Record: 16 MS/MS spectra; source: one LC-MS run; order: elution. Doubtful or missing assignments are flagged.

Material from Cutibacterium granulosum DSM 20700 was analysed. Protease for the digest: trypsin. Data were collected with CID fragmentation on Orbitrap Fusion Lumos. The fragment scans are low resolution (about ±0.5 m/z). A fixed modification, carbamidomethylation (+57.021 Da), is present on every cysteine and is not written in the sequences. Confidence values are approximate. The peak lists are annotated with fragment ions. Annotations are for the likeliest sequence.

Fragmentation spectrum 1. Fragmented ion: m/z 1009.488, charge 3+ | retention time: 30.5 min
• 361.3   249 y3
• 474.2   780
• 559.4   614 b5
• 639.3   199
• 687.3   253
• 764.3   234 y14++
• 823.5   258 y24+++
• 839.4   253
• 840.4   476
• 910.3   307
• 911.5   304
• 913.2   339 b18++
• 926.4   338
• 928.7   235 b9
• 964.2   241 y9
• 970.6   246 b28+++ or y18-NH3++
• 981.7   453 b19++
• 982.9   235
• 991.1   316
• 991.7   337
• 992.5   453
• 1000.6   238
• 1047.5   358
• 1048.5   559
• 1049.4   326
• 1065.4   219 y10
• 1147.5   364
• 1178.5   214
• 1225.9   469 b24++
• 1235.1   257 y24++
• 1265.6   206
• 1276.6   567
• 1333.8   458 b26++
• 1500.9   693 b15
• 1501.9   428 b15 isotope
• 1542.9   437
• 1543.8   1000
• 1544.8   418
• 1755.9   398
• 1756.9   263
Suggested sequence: STRVDVAAQAASEVDRPAHTTGNDTDKDV
ID confidence: very likely
Modifications: none | Intensity explained: 36% | Neutral mass: 3025.442 Da

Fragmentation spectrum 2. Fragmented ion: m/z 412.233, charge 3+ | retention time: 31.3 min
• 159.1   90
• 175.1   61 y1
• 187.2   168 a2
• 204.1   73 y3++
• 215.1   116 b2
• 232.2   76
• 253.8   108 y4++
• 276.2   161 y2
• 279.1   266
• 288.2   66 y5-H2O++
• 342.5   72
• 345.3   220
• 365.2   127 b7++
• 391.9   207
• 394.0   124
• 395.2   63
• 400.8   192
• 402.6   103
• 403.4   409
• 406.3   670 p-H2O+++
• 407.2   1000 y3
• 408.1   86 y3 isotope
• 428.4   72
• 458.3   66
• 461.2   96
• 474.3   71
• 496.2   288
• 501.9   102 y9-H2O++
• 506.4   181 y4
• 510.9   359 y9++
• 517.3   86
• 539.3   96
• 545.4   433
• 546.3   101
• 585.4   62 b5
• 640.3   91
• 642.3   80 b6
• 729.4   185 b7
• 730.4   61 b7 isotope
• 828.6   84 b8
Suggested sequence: TLKELGSVMTR
ID confidence: near certain
Modifications: none | Intensity explained: 54% | Neutral mass: 1233.677 Da

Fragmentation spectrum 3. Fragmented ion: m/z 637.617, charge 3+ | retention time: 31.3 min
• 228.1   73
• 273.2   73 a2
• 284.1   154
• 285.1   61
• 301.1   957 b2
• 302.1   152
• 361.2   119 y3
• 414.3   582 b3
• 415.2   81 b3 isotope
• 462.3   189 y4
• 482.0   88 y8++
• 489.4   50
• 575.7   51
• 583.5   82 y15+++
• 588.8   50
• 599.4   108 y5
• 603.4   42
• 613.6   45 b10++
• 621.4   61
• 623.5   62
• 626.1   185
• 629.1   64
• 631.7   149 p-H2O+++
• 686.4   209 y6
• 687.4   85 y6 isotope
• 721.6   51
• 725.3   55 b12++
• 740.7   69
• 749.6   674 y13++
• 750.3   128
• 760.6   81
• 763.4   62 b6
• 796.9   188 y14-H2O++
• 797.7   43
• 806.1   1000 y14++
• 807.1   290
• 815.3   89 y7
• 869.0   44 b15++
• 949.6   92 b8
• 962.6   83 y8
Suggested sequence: YHLGYEGEFESHTGER
ID confidence: near certain
Modifications: none | Intensity explained: 75% | Neutral mass: 1909.829 Da

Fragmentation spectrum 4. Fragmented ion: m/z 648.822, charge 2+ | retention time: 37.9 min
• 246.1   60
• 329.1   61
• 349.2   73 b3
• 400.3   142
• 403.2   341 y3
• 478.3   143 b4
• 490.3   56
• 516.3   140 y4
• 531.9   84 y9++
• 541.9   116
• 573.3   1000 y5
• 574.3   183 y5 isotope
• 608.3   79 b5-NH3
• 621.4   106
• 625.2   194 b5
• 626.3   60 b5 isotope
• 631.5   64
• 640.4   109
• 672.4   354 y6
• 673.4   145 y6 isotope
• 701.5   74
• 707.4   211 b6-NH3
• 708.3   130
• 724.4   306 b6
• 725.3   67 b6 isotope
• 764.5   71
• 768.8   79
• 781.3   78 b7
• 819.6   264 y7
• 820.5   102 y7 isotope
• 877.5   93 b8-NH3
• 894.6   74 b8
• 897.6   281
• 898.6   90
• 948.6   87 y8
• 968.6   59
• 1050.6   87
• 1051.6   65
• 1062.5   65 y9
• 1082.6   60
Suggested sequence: YANEFVGLNNR
ID confidence: near certain
Modifications: none | Intensity explained: 71% | Neutral mass: 1295.629 Da

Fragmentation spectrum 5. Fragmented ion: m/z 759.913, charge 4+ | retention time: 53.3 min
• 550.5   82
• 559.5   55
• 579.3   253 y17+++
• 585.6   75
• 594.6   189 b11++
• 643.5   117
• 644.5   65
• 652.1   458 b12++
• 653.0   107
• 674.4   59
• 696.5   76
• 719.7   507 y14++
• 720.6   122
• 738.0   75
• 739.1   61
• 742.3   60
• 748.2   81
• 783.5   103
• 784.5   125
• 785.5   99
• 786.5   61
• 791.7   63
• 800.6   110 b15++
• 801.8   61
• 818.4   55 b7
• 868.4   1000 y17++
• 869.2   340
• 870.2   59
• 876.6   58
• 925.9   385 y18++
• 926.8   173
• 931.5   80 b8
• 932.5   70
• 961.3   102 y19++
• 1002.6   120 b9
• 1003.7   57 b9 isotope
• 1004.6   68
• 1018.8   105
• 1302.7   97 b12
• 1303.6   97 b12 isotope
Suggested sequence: SYEVHTTLANADPSLPAPKPLVTSISTVK
ID confidence: very likely
Modifications: none | Intensity explained: 59% | Neutral mass: 3035.623 Da

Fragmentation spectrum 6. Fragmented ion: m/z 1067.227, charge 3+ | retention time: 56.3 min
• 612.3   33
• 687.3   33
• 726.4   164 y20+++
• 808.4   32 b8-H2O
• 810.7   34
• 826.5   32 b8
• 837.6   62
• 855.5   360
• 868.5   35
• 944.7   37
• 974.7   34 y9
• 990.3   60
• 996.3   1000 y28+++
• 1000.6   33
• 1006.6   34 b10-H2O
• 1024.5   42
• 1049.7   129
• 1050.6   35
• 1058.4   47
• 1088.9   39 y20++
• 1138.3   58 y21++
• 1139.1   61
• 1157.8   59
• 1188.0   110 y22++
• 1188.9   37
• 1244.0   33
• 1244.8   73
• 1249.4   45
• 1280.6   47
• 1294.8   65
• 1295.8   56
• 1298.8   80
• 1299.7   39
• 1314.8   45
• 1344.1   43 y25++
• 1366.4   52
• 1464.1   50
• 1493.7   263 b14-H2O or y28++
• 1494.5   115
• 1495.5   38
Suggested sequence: TLPSDQAIVVQETEYTGAGKHPLAQLSFAK
ID confidence: toss-up
Neutral mass: 3198.659 Da

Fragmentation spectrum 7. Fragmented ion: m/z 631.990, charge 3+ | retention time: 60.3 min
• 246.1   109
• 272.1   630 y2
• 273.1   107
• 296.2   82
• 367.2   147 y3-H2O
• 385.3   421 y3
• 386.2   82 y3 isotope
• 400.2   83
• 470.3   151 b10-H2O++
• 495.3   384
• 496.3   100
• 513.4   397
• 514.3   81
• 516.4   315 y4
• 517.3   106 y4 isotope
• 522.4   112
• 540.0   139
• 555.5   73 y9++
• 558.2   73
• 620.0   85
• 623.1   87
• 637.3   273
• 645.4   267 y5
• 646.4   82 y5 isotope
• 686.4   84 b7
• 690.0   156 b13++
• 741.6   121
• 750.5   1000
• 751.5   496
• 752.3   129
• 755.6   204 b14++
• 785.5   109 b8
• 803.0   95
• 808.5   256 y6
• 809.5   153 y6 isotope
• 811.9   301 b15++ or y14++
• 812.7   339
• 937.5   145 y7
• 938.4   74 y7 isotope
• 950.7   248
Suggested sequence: KGSGLGWVTAEYEMLPR
ID confidence: near certain
Modifications: none | Intensity explained: 45% | Neutral mass: 1892.948 Da

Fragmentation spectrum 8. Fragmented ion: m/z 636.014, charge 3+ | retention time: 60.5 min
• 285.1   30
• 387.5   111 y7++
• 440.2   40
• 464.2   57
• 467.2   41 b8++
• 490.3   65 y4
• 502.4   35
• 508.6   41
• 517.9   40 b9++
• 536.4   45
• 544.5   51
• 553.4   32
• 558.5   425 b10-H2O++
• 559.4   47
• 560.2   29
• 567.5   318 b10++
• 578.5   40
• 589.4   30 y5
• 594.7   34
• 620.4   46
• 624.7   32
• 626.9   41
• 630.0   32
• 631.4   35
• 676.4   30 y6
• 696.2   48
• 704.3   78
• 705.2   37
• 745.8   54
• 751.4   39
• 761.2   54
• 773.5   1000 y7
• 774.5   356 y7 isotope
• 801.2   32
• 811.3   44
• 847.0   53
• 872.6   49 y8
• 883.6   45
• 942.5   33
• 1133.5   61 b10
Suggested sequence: RCGLFEGLTVPSVTITR
ID confidence: very likely
Modifications: only the fixed ones | Intensity explained: 68% | Neutral mass: 1905.020 Da

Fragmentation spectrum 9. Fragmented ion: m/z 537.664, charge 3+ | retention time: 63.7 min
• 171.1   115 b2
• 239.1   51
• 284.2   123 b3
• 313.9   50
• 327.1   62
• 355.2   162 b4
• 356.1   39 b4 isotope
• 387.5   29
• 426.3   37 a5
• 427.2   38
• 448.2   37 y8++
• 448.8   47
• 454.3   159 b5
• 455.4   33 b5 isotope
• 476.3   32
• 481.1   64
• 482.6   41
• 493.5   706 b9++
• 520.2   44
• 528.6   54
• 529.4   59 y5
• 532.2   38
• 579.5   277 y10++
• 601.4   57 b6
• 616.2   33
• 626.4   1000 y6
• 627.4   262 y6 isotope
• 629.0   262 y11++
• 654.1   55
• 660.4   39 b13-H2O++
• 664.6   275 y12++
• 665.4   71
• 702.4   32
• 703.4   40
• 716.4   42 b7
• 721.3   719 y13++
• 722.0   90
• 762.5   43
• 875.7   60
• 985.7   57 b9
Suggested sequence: AVLAVFDLRPAAIVR
ID confidence: near certain
Modifications: none | Intensity explained: 82% | Neutral mass: 1609.970 Da

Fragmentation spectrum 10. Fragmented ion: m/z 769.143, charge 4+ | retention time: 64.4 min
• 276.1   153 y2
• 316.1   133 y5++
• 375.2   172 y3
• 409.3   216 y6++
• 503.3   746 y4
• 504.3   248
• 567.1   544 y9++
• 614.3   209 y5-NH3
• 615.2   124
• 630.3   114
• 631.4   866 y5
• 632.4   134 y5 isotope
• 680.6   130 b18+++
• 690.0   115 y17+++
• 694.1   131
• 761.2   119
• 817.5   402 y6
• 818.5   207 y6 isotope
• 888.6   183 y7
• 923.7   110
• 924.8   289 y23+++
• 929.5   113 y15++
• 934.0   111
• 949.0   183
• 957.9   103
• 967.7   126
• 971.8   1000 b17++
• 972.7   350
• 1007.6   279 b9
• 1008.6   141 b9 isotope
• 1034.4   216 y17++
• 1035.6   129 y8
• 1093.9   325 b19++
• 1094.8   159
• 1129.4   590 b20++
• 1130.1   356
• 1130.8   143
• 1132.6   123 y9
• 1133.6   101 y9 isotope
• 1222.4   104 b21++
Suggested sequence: VMANHPDLEPIAQFHQIPFAWQQVTR
ID confidence: very likely
Modifications: none | Intensity explained: 76% | Neutral mass: 3072.543 Da

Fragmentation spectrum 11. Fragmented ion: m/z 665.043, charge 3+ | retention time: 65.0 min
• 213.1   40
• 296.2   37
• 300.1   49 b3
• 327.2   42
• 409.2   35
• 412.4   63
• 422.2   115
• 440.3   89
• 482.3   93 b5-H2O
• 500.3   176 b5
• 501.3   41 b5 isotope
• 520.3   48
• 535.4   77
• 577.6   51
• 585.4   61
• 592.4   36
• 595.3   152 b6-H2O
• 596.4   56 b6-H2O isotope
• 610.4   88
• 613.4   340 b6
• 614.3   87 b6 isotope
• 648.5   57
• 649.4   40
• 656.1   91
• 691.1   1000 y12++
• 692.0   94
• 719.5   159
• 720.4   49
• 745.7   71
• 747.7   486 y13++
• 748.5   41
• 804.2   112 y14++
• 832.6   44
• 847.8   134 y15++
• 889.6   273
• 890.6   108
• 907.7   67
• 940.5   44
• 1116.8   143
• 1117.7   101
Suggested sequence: LGESLLPDIDQLRPISAR
ID confidence: very likely
Modifications: none | Intensity explained: 56% | Neutral mass: 1992.107 Da

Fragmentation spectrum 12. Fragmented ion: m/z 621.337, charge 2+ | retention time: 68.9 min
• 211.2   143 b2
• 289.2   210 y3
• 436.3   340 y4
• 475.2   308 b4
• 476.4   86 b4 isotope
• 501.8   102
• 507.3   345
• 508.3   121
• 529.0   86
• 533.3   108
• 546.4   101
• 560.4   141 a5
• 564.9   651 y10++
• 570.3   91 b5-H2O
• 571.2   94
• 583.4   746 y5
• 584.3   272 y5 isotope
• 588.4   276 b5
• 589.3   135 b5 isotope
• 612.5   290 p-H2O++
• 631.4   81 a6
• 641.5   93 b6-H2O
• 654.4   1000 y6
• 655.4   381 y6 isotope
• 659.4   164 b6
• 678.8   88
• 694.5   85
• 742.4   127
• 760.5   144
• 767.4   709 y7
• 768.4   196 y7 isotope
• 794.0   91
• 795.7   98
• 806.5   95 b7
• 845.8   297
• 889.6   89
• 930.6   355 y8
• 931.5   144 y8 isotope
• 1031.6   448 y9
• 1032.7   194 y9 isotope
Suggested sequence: LPTYLAFFGGR
ID confidence: near certain
Modifications: none | Intensity explained: 79% | Neutral mass: 1240.659 Da

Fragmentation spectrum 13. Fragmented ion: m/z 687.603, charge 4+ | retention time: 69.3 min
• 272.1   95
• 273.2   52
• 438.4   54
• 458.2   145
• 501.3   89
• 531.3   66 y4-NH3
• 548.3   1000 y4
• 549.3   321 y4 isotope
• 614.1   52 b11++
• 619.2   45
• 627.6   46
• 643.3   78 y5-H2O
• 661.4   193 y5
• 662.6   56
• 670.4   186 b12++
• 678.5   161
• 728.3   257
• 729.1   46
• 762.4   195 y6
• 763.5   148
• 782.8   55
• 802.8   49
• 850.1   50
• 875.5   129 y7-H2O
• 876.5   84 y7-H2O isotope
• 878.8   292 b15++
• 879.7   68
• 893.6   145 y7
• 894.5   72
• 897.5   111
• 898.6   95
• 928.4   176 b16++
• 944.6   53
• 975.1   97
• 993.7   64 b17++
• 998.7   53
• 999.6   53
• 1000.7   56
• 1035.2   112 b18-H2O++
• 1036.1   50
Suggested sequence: RQELANEADKAIWDDVMTLPLYR
ID confidence: very likely
Modifications: none | Intensity explained: 60% | Neutral mass: 2746.383 Da

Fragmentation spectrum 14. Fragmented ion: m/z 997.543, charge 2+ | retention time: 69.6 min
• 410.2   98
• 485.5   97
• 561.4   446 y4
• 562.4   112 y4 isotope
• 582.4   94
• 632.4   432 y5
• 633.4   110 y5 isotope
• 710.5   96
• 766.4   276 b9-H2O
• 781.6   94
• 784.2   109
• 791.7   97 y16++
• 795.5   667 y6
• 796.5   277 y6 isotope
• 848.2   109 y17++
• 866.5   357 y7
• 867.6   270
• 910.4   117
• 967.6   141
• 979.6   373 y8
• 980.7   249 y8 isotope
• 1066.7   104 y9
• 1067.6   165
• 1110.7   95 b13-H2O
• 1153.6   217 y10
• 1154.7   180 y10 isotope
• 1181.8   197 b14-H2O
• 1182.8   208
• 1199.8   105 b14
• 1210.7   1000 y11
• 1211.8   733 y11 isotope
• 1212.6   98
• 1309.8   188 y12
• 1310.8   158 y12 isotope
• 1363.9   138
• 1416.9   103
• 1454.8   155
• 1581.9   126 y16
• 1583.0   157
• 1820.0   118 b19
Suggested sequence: ISVIGAGSVGSSLAYACLIR
ID confidence: near certain
Modifications: only the fixed ones | Intensity explained: 76% | Neutral mass: 1993.071 Da

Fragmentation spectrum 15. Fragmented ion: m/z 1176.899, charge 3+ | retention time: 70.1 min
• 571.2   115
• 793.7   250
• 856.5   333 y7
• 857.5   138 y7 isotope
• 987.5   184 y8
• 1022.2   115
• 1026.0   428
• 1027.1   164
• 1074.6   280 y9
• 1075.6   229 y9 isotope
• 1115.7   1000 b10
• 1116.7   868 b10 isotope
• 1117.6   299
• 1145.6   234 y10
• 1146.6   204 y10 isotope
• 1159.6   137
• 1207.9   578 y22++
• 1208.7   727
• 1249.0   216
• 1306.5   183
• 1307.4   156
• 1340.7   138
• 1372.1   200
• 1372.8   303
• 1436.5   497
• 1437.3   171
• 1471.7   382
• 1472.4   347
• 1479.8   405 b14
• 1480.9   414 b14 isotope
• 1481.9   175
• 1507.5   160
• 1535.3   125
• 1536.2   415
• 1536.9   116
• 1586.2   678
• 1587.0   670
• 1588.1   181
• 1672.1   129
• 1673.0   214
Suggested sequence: INSFLEKPADPPGLPDSPEESYASMGNYIFSR
ID confidence: toss-up
Neutral mass: 3527.675 Da

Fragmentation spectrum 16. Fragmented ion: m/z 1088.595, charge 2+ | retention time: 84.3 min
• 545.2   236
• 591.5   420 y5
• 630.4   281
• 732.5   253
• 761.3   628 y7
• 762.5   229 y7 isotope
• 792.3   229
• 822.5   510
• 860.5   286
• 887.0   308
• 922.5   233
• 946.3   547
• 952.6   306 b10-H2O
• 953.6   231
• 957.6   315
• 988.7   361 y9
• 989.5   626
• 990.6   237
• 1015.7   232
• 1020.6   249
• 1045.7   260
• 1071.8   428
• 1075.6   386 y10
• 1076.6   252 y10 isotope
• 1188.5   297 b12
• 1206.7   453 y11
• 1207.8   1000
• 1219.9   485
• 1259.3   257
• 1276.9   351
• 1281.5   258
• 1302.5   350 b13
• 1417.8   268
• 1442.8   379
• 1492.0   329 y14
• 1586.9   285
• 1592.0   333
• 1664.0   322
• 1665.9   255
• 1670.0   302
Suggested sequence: LASNTVVATIMSNLGLTLAMR
ID confidence: very likely
Modifications: none | Intensity explained: 29% | Neutral mass: 2175.175 Da